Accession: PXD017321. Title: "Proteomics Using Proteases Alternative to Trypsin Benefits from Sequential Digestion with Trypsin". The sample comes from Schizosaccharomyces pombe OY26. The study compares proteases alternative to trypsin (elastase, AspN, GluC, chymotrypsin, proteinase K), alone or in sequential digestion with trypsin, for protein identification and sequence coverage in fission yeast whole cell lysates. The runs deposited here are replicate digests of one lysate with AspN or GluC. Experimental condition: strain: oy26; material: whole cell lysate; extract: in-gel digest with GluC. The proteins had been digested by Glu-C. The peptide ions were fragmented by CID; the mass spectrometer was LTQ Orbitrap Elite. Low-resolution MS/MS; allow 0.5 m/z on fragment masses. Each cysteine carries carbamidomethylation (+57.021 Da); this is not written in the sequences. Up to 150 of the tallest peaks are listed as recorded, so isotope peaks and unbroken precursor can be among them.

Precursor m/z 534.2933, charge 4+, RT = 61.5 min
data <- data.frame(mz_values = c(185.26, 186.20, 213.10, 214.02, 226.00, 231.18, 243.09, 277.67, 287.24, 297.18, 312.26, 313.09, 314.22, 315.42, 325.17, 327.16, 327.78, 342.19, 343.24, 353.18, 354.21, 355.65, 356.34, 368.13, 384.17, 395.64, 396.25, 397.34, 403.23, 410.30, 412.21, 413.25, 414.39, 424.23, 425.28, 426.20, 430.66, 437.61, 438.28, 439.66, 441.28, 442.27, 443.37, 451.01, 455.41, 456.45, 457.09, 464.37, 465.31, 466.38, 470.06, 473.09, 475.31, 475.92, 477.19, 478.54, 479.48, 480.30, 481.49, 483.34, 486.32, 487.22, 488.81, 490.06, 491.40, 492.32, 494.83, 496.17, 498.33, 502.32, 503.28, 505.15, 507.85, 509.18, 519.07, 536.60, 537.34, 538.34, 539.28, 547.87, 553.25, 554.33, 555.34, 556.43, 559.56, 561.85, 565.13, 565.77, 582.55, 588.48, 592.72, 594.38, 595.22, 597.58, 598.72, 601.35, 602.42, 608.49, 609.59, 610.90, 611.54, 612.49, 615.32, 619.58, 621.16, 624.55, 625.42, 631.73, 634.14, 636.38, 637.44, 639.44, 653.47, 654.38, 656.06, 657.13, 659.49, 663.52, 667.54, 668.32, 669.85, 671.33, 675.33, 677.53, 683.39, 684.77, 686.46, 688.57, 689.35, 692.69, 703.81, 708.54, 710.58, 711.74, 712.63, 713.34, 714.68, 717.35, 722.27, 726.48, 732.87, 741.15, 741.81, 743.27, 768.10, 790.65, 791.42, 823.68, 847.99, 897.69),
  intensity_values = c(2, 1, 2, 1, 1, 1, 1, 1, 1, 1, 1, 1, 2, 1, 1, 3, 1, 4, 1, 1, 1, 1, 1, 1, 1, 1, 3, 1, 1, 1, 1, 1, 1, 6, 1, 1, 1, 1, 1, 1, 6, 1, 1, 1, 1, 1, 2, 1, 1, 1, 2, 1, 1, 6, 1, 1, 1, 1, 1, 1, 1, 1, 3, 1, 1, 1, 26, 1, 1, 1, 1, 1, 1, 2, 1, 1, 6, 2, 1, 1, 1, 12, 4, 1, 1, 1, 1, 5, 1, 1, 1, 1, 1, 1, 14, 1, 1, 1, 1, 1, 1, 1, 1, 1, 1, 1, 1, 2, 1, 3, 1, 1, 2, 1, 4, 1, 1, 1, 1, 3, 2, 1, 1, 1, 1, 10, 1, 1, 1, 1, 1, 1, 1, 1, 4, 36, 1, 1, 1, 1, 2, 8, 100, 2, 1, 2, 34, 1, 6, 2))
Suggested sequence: AGNVVIVGGGDTATVAKKYGKE
Probability correct: 90%
Modifications: none | Molecular formula: C93H156N26O31 | Calculated monoisotopic mass: 2133.1430 Da | Precursor mass error: +0.5 ppm | Cleavages seen: 7 of 21 | Protein: Phosphoglycerate kinase (pgk1, O60101) | Position in protein: 362-383 | Species: Schizosaccharomyces pombe | Measured neutral mass: 2133.144 Da | Stretches of unproven order: A1-V4, D11-E22
Ion assignments: 741.81 y15^2+, 713.34 y14^2+, 494.83 y15^3+, 598.72 y11^2+ or y18^3+, 554.33 b6, 684.77 y13^2+, 441.28 b5, 537.34 b6-17, 424.23 b5-17, 555.34 b6 isotope, 342.19 b4, 656.06 y12^2+, 636.38 b7-17, 314.22 a4, 538.34 b6-17 isotope, 653.47 b7, 442.27 b5 isotope, 637.44 b7-17 isotope, 425.28 b5-17 isotope, 654.38 b7 isotope